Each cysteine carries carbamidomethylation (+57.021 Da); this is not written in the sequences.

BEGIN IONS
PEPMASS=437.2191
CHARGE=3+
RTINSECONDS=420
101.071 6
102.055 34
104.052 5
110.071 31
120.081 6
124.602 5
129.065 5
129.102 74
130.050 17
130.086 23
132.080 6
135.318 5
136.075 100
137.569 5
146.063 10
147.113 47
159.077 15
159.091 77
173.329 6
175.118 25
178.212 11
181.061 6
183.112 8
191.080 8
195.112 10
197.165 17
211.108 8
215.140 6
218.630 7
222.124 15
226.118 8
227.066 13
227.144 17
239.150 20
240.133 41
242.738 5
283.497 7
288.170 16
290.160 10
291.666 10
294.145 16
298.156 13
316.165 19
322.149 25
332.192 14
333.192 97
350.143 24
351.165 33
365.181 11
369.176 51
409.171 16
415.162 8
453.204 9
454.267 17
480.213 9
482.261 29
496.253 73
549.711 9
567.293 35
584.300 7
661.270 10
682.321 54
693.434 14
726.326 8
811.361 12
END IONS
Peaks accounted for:
- a1, 101.071
- Imm-E, 102.055
- y1-H2O, 129.102
- y1-NH3, 130.086
- Imm-Y, 136.075
- y1, 147.113
- Imm-W, 159.091
- b2-H2O, 239.150
- b2-NH3, 240.133
- y2-NH3, 316.165
- y2, 333.192
- b3-NH3, 369.176
- b4-NH3, 482.261
- y3, 496.253
- y4, 567.293
- y5, 682.321
- b6-NH3, 726.326
- y6, 811.361
Proposed peptides:
* QKELEDAYWK [confident, 99%]
Theoretical neutral mass: 1308.6350 Da
Backbone bonds with an ion: 6 of 9
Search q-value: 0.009

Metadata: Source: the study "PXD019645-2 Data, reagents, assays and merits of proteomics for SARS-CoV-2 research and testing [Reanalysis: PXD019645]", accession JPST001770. Peptides were generated by digestion with trypsin. The instrument in this experiment was Orbitrap Fusion Lumos.